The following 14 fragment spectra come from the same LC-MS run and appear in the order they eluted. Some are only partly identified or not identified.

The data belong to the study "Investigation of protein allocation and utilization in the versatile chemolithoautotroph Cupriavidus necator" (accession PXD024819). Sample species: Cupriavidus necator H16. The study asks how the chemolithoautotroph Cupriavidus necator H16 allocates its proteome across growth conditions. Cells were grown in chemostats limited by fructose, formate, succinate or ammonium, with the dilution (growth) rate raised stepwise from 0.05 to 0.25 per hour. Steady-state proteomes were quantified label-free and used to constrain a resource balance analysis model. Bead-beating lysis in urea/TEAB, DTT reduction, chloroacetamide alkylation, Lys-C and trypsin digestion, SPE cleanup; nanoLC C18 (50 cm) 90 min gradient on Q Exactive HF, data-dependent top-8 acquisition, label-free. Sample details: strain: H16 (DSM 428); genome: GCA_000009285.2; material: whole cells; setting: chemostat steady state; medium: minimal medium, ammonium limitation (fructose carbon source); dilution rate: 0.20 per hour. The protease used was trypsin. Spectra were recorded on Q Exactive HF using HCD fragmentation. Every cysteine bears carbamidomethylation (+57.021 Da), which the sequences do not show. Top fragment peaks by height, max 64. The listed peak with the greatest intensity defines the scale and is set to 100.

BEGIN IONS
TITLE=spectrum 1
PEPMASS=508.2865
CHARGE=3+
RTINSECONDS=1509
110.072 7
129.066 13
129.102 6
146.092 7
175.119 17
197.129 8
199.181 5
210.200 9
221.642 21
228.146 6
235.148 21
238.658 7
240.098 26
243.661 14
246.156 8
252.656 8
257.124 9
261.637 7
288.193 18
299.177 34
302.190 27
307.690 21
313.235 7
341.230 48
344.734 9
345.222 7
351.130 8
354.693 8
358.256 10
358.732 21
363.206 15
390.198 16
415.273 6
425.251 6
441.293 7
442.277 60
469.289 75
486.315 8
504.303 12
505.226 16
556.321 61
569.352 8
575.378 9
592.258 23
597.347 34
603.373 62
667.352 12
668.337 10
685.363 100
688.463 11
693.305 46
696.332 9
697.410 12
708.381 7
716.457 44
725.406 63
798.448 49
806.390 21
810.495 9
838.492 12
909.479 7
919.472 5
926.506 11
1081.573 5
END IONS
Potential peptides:
1. RAIQQQIENPVAR (99%)
Assigned peaks:
y1: 175.119
int. PV: 197.129
y4++: 221.642
b2: 228.146
b4++: 235.148
y2: 246.156
int. QQ: 257.124
b5++: 299.177
a3: 313.235
b3: 341.230
y3: 345.222
b6-NH3++: 354.693
b6++: 363.206
y4-NH3: 425.251
a4: 441.293
y4: 442.277
b4: 469.289
y5: 556.321
a5: 569.352
b5: 597.347
y6-H2O: 667.352
y6-NH3: 668.337
y6: 685.363
a6: 697.410
b6-NH3: 708.381
b6: 725.406
y7: 798.448
a7: 810.495
b7: 838.492
y8-NH3: 909.479
y8: 926.506
b9: 1081.573

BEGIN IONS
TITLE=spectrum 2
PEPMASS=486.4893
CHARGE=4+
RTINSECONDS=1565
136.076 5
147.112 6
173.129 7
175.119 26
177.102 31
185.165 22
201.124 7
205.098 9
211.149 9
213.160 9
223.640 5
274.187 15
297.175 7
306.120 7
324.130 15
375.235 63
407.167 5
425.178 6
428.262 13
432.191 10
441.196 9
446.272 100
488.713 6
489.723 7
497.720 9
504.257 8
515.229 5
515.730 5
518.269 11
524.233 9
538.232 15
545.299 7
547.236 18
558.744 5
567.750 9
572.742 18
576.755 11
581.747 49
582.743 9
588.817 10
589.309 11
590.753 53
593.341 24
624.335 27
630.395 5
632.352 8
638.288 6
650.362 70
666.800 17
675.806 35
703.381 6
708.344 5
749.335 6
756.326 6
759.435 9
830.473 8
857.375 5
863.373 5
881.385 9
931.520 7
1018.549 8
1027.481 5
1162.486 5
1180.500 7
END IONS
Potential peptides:
1. EGHTGERDPNSIGFATVR (99%)
Assigned peaks:
int. SI-CO: 173.129
y1: 175.119
int. GF-CO: 177.102
int. SI: 201.124
int. GF: 205.098
y4++: 223.640
y2: 274.187
y5++: 297.175
b3: 324.130
y3: 375.235
b4-H2O: 407.167
b4: 425.178
y4-H2O: 428.262
y4: 446.272
b10-H2O++: 538.232
b10++: 547.236
b11-H2O++: 581.747
b11++: 590.753
y5: 593.341
y6-H2O: 632.352
b12-H2O++: 638.288
y6: 650.362
b13-H2O++: 666.800
b13++: 675.806
b14++: 749.335
b11-H2O: 1162.486
b11: 1180.500
Further peaks fit a co-eluting peptide: VLASASTAEVEVRK (3+), giving y1 147.112, b2 213.160, y5 630.395, y6 759.435, y7 830.473, y8 931.520, y9 1018.549

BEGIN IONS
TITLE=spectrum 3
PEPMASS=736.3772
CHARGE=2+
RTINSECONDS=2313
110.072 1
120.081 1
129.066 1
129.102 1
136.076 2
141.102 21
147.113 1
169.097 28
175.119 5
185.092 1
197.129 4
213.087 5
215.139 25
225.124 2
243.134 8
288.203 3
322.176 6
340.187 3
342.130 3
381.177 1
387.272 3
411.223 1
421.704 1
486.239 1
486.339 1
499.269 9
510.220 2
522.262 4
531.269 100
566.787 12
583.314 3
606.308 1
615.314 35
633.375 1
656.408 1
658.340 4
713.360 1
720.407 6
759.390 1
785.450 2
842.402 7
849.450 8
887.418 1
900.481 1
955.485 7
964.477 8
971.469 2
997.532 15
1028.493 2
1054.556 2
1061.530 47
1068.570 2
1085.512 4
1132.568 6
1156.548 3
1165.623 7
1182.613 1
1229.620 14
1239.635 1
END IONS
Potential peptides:
1. EIPAPDESM[+15.9949]VVIR (99%)
Assigned peaks:
int. PA-CO: 141.102
int. PA: 169.097
y1: 175.119
int. PD-CO: 185.092
int. PD: 213.087
a2: 215.139
b2-H2O: 225.124
b2: 243.134
y2: 288.203
b3-H2O: 322.176
b3: 340.187
int. PDE: 342.130
int. PAPD: 381.177
y3: 387.272
b4: 411.223
y4: 486.339
y9-CH4SO++: 499.269
int. PAPDE: 510.220
y9-H2O++: 522.262
y9++: 531.269
y10++: 566.787
y11-CH4SO++: 583.314
y11-H2O++: 606.308
y11++: 615.314
y5: 633.375
y6-CH4SO: 656.408
y6: 720.407
y7-CH4SO: 785.450
y7: 849.450
y8-CH4SO: 900.481
y8: 964.477
y9-CH4SO: 997.532
y9: 1061.530
y10-CH4SO: 1068.570
y10: 1132.568
y11-CH4SO: 1165.623
y11: 1229.620
Further peaks fit a co-eluting peptide: RGLEEGAELVAGGPDTPEGLDK (3+), giving y1 147.113, y6 658.340, b7 713.360, y7 759.390, b8 842.402, b9 955.485, y9 971.469, y10 1028.493, b10 1054.556, y11 1085.512, y12 1156.548, b12 1182.613, b13 1239.635

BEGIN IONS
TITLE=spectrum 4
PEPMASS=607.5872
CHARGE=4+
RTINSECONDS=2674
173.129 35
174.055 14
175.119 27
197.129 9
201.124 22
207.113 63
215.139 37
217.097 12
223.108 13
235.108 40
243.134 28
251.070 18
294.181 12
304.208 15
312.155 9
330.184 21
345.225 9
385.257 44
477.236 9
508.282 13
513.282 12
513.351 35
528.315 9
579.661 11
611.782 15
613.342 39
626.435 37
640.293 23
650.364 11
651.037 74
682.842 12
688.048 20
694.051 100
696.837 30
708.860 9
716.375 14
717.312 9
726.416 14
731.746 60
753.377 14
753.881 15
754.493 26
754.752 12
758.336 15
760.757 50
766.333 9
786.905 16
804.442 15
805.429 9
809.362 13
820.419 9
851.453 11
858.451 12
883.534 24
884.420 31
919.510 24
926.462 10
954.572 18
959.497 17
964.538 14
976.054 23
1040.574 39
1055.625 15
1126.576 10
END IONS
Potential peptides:
1. FSIELTERPAEVTAEQLKPLR (99%)
Assigned peaks:
int. SI-CO: 173.129
y1: 175.119
int. LT-H2O: 197.129
int. SI: 201.124
a2: 207.113
int. LT: 215.139
b2-H2O: 217.097
b2: 235.108
int. IE: 243.134
b3-H2O: 330.184
y3: 385.257
b4: 477.236
y4: 513.351
y9++: 528.315
y15+++: 579.661
y16+++: 613.342
y5: 626.435
y17+++: 651.037
y18+++: 694.051
y13++: 726.416
y19+++: 731.746
y6: 754.493
y20+++: 760.757
y7: 883.534
y16++: 919.510
y8: 954.572
y17++: 976.054
y18++: 1040.574
y9: 1055.625

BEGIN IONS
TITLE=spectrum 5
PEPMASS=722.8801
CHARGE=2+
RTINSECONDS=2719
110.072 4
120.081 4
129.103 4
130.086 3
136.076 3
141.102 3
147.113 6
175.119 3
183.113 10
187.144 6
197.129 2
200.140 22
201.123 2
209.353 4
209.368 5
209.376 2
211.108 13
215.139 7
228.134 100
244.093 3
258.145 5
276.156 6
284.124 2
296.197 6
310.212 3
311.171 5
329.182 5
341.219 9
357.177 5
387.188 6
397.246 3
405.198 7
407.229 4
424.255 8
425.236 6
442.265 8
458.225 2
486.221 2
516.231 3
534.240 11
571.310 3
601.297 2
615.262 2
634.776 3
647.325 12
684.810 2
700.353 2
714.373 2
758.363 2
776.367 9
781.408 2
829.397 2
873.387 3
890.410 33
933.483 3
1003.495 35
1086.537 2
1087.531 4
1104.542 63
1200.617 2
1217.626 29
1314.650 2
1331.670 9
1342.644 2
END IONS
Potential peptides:
1. INITLNELEEEK (99%)
Assigned peaks:
y1-H2O: 129.103
y1-NH3: 130.086
y1: 147.113
int. IT-CO: 187.144
int. IT-H2O: 197.129
a2: 200.140
b2-NH3: 211.108
int. IT: 215.139
b2: 228.134
int. NE: 244.093
y2-H2O: 258.145
y2: 276.156
int. NIT-H2O: 311.171
int. NIT: 329.182
b3: 341.219
int. LNE: 357.177
y3-H2O: 387.188
y3: 405.198
b4-H2O: 424.255
b4-NH3: 425.236
b4: 442.265
int. TLNE: 458.225
int. NELE: 486.221
y4-H2O: 516.231
y4: 534.240
y5: 647.325
prec-NH3++: 714.373
y6-H2O: 758.363
y6: 776.367
b7-NH3: 781.408
y7-NH3: 873.387
y7: 890.410
y8: 1003.495
y9-H2O: 1086.537
y9: 1104.542
y10: 1217.626
y11-NH3: 1314.650
y11: 1331.670

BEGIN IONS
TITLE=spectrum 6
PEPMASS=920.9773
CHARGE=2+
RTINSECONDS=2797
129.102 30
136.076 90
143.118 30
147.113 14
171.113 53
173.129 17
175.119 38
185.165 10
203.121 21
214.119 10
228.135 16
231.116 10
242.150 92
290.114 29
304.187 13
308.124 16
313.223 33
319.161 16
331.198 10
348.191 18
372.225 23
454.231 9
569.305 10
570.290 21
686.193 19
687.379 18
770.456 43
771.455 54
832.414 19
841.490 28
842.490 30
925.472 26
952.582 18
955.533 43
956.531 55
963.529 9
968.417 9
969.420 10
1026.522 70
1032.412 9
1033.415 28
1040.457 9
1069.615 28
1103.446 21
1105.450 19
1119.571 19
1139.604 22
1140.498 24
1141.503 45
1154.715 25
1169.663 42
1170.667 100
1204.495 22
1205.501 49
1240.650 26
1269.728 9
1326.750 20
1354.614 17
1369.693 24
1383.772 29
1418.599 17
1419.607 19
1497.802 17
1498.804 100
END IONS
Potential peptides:
1. MVAGLETITGGEIHIGDK (90%)
Assigned peaks:
y1-H2O: 129.102
y1: 147.113
a2: 203.121
b2: 231.116
y3: 319.161
y9-H2O++: 454.231
y5: 569.305
y9: 925.472
y10: 1026.522
y11: 1139.604
y12: 1240.650
y13: 1369.693

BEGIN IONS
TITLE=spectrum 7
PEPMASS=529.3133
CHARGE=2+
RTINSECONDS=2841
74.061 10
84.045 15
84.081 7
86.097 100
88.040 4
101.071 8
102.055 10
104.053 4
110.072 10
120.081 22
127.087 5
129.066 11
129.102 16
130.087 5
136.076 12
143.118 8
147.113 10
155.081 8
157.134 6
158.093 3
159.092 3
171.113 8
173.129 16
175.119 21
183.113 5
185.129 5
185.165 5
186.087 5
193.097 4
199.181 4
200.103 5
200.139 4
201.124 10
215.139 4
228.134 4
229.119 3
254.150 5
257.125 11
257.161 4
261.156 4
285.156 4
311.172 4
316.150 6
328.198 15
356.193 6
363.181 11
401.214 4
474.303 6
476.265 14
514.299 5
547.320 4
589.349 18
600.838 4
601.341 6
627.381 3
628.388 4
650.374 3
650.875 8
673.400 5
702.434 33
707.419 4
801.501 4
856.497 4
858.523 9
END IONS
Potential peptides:
1. AGAGVLLIGMR (99%)
Assigned peaks:
imm(L/I): 86.097
a2: 101.071
imm(M): 104.053
b2: 129.066
int. IG-CO: 143.118
y1-NH3: 158.093
int. IG: 171.113
y1: 175.119
int. GAG: 186.087
b3: 200.103
int. AGV: 228.134
b4: 257.125
int. GAGV: 285.156
a5: 328.198
b5: 356.193
y3: 363.181
y4: 476.265
y5: 589.349
y6: 702.434
y7: 801.501
y8: 858.523

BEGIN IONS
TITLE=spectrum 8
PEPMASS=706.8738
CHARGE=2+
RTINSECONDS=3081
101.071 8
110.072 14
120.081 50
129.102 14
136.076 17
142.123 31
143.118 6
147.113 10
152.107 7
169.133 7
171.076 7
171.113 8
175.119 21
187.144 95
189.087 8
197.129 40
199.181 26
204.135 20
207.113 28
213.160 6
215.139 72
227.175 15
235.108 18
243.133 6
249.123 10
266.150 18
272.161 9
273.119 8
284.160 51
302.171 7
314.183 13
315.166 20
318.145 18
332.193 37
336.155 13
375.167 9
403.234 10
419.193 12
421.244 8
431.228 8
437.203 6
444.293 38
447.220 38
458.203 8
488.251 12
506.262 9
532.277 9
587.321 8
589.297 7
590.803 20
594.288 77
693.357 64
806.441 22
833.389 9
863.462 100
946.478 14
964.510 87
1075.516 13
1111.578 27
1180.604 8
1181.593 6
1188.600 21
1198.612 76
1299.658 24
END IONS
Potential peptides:
1. ITSFTGLVFDQGK (99%)
Assigned peaks:
imm(Q): 101.071
imm(F): 120.081
y1-H2O: 129.102
int. GL-CO: 143.118
y1: 147.113
int. TS-H2O: 171.076
int. GL: 171.113
a2: 187.144
int. TS: 189.087
b2-H2O: 197.129
y2: 204.135
int. SF-CO: 207.113
int. LV: 213.160
b2: 215.139
int. SF: 235.108
int. FT: 249.123
int. TGL: 272.161
b3-H2O: 284.160
b3: 302.171
y3-H2O: 314.183
y3-NH3: 315.166
int. TSF-H2O: 318.145
y3: 332.193
int. TSF: 336.155
b4-H2O: 431.228
int. TSFT: 437.203
y4: 447.220
b5-H2O: 532.277
b6-H2O: 589.297
y11-H2O++: 590.803
y5: 594.288
y6: 693.357
y7: 806.441
y8: 863.462
y9: 964.510
y10: 1111.578
y11-H2O: 1180.604
y11-NH3: 1181.593
y11: 1198.612
y12: 1299.658

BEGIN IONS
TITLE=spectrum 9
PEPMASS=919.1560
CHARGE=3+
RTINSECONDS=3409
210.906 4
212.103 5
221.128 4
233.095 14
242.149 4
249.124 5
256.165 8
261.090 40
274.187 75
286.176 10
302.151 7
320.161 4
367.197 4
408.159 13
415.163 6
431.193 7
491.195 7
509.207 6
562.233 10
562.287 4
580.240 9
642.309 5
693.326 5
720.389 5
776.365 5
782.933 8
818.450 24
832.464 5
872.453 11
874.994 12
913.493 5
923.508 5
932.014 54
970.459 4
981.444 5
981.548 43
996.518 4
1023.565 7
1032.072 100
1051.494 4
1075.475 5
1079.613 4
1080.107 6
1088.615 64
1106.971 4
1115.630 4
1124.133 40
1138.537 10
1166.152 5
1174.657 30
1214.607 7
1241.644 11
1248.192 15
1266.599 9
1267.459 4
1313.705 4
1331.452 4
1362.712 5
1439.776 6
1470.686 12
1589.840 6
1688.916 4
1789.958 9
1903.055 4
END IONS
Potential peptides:
1. MEFTALTVNIASHVATVTLNRPDVR (90%)
Assigned peaks:
int. FT-CO: 221.128
a2: 233.095
int. FT: 249.124
b2: 261.090
y2: 274.187
int. TAL: 286.176
int. FTA-H2O: 302.151
int. FTA: 320.161
b3: 408.159
b4-H2O: 491.195
b4: 509.207
b5-H2O: 562.233
b5: 580.240
b6: 693.326
b7-H2O: 776.365
y14++: 782.933
y15++: 818.450
y23+++: 832.464
y16++: 874.994
y17-NH3++: 923.508
y17++: 932.014
y18++: 981.548
y19-NH3++: 1023.565
y19++: 1032.072
y20-H2O++: 1079.613
y20-NH3++: 1080.107
y20++: 1088.615
y21++: 1124.133
y22-NH3++: 1166.152
y22++: 1174.657
b23++: 1241.644
y23++: 1248.192
Further peaks fit a co-eluting peptide: ALALGFQSDASFDEVIR (2+), giving b3 256.165, y10 1138.537, y11 1266.599, y13 1470.686

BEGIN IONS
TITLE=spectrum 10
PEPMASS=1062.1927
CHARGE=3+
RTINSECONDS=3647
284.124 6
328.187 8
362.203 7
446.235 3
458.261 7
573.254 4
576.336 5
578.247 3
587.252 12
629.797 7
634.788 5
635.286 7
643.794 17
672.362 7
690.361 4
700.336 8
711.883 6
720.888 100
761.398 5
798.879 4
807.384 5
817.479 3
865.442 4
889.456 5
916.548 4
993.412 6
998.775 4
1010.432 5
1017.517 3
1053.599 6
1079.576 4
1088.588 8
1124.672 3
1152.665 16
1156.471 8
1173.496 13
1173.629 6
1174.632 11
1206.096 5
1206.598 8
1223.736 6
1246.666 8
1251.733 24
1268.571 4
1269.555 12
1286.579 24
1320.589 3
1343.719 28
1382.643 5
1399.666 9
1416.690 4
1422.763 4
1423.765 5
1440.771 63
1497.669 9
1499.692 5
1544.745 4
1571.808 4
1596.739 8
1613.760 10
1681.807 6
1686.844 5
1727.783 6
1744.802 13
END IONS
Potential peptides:
1. QTNWHDLDYLIVDMPPGTGDVQLTLSQK (99%)
Assigned peaks:
int. IVD: 328.187
y3: 362.203
y4-NH3: 458.261
y5: 576.336
b9-H2O++: 578.247
b9++: 587.252
b10-H2O++: 634.788
b10-NH3++: 635.286
b10++: 643.794
y13++: 672.362
b11++: 700.336
y14-H2O++: 711.883
y14++: 720.888
b13++: 807.384
y7: 817.479
y8: 916.548
b8-NH3: 993.412
b8: 1010.432
y10: 1088.588
b9-NH3: 1156.471
b9: 1173.496
y12: 1246.666
b10-H2O: 1268.571
b10-NH3: 1269.555
b10: 1286.579
y13: 1343.719
b11-NH3: 1382.643
b11: 1399.666
y14-H2O: 1422.763
y14-H2O 13C: 1423.765
y14: 1440.771
y15: 1571.808
b13-NH3: 1596.739
b13: 1613.760
y16: 1686.844
b14-NH3: 1727.783
b14: 1744.802

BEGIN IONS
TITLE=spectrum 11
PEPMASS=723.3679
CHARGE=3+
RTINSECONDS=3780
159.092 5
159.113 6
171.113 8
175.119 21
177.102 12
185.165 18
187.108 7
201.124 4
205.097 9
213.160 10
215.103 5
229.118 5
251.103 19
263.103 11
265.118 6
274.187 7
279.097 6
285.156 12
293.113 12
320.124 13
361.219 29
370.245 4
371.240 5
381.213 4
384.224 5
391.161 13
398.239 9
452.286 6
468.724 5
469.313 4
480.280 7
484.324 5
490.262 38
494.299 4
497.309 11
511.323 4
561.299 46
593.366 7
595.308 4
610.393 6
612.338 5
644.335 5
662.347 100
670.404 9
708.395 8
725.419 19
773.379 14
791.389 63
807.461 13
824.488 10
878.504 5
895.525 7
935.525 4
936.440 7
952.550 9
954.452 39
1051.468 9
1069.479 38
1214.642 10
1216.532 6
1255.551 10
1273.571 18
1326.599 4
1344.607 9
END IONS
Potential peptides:
1. VLGNLLDVAGFDYETAESVR (99%)
Assigned peaks:
int. SV-CO: 159.113
int. LG: 171.113
y1: 175.119
int. GF-CO: 177.102
a2: 185.165
int. SV: 187.108
int. LD-CO: 201.124
int. GF: 205.097
b2: 213.160
int. DV: 215.103
int. LD: 229.118
int. DY-CO: 251.103
int. FD: 263.103
int. YE-CO: 265.118
y2: 274.187
int. DY: 279.097
int. LGN: 285.156
int. YE: 293.113
int. GFD: 320.124
y3: 361.219
b4: 384.224
int. AGFD: 391.161
int. LGNL: 398.239
y8-H2O++: 468.724
a5: 469.313
b5-NH3: 480.280
y4: 490.262
b5: 497.309
y5: 561.299
b6-NH3: 593.366
b6: 610.393
y6-H2O: 644.335
y6: 662.347
b7-NH3: 708.395
b7: 725.419
y7-H2O: 773.379
y7: 791.389
b8-NH3: 807.461
b8: 824.488
b9-NH3: 878.504
b9: 895.525
b10-NH3: 935.525
y8-H2O: 936.440
b10: 952.550
y8: 954.452
y9-H2O: 1051.468
y9: 1069.479
b12: 1214.642
y11-H2O: 1255.551
y11: 1273.571
y12-H2O: 1326.599
y12: 1344.607

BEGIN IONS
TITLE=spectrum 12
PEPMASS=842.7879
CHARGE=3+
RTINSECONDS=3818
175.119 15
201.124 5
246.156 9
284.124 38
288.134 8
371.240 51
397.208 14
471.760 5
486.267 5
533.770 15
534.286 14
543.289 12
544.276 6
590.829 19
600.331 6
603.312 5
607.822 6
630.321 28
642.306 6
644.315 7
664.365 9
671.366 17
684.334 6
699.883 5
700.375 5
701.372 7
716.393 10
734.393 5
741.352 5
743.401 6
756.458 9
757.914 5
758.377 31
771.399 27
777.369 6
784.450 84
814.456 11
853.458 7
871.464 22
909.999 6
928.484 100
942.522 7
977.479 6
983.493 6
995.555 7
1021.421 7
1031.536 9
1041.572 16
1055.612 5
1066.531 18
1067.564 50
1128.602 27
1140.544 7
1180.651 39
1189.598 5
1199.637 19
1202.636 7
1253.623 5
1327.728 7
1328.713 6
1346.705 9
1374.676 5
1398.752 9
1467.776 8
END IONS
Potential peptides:
1. RAMQIALPADLFASLGIQSGDPVR (99%)
Assigned peaks:
y1: 175.119
int. SL: 201.124
int. PAD: 284.124
y3: 371.240
int. LPAD: 397.208
y4: 486.267
b10++: 534.286
y5: 543.289
int. PADLF: 544.276
b11++: 590.829
b5: 600.331
y6: 630.321
b12++: 664.365
b6: 671.366
b13++: 699.883
b14-H2O++: 734.393
y7-NH3: 741.352
b14++: 743.401
a7: 756.458
y7: 758.377
b7: 784.450
y8-H2O: 853.458
y8: 871.464
y9: 928.484
y10: 1041.572
b10: 1067.564
y11: 1128.602
b11: 1180.651
y12: 1199.637
b12: 1327.728
y13: 1346.705
b13: 1398.752
b14-H2O: 1467.776
Further peaks fit a co-eluting peptide: VQRPLNYAIVDEVDSILIDEAR (3+), giving y2 246.156, y5 603.312, y6 716.393, b8 942.522, y9 1031.536, y12 1374.676

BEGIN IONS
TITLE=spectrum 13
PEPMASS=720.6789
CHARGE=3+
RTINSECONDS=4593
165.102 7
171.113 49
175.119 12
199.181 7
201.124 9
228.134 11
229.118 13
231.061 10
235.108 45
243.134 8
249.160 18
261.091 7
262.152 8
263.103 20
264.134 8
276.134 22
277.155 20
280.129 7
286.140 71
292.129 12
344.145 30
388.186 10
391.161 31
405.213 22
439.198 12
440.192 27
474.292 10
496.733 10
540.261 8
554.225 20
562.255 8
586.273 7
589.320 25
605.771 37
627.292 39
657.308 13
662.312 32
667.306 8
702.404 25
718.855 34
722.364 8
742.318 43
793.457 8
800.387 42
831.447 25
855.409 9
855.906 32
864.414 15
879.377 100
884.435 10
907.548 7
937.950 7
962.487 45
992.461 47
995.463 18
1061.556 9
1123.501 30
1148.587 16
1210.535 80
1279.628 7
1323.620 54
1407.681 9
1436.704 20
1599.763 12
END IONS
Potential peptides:
1. GIDFQYLLSMIHDSFMSR (99%)
Assigned peaks:
b2: 171.113
y1: 175.119
int. LS: 201.124
int. ID: 229.118
int. SF: 235.108
int. YL-CO: 249.160
y2: 262.152
int. DF: 263.103
int. QY-CO: 264.134
int. FQ: 276.134
int. YL: 277.155
b3: 286.140
int. QY: 292.129
int. DFQ: 391.161
int. QYL: 405.213
int. FQY: 439.198
y7++: 440.192
y8++: 496.733
y4: 540.261
int. DFQY: 554.225
y9++: 562.255
y10++: 605.771
y5: 627.292
y11++: 662.312
y12++: 718.855
y6: 742.318
y13++: 800.387
y14-H2O++: 855.409
y14-NH3++: 855.906
y14++: 864.414
y7: 879.377
y15++: 937.950
y8: 992.461
y16++: 995.463
y9: 1123.501
y10: 1210.535
y11: 1323.620
y12: 1436.704
y13: 1599.763

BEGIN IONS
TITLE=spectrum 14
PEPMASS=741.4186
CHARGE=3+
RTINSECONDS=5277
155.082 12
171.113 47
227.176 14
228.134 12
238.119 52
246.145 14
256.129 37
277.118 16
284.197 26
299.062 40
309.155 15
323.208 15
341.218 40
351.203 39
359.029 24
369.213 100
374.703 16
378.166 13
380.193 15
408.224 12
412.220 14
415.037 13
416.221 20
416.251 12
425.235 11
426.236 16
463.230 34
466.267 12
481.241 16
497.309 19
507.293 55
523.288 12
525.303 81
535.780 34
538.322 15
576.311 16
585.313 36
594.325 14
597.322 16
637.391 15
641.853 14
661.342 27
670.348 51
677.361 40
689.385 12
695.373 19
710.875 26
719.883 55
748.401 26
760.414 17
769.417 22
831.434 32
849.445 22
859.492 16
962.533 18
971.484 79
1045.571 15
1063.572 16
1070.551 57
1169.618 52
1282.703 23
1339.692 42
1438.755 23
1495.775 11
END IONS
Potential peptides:
1. GVPGTIPPNATLTFEVVLLGIGG (60%)
2. none of these (40%)
Assigned peaks:
y3-H2O: 228.134
y3: 246.145
b5: 412.220
y5: 416.251
a6: 497.309
b6-H2O: 507.293
b6: 525.303
y21+++: 689.385
b15: 1495.775